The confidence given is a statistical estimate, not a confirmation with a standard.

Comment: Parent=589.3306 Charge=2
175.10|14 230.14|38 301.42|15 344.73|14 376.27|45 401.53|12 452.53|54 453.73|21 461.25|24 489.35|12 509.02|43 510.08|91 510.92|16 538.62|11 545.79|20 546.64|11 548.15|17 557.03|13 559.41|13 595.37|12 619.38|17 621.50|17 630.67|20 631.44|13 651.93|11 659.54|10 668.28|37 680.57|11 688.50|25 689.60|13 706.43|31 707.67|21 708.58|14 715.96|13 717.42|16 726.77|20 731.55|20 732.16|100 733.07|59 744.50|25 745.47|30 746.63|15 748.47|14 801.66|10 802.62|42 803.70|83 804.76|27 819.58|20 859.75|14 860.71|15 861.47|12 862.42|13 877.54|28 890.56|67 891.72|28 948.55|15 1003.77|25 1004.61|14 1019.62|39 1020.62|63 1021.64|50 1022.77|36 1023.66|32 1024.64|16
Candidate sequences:
1. [+229.1629]-AC[+57.0215]SASLALR (0.99)
PTMs: a TMT 6/10/11-plex tag on the N-terminus and carbamidomethylation on C2
Elemental formula: C46[13C]4H89N14[15N]O15S
Calculated mass: 1176.6488 Da
Mass error: -1.8 ppm
Matched intensity: 18%
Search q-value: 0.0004
From protein: EF-hand domain-containing protein (PECAL_1P19630, A0A8J2SDE6)
Protein positions: 714-722
Organism: Pelagomonas calceolata
Neutral mass: 1176.647 Da
Fragment ions: 175.10 (y1 +R); 559.41 (y5); 717.42 (y7 +SA); 877.54 (y8 +C[+57.0215]); 301.42 (b1 +[+229.1629]-A); 461.25 (b2 +C[+57.0215]); 619.38 (b4 +SA); 706.43 (b5 +S); 819.58 (b6 +L); 890.56 (b7 +A); 688.50 (b5-18); 689.60 (b5-18 isotope); 891.72 (b7 isotope)

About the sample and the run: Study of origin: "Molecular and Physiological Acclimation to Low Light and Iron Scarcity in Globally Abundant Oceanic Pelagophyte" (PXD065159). The material is from Pelagomonas calceolata. Experimental condition: strain: CCMP1756; material: cells; medium: Aquil synthetic seawater; mixed conditions: iron replete, deplete and resupply at high and low light, day and night, plus pooled reference; fraction: 9. Proteolysis: trypsin. Precursors were fragmented using CID; instrument: LTQ Orbitrap Velos. Low-resolution MS/MS; allow 0.5 m/z on fragment masses.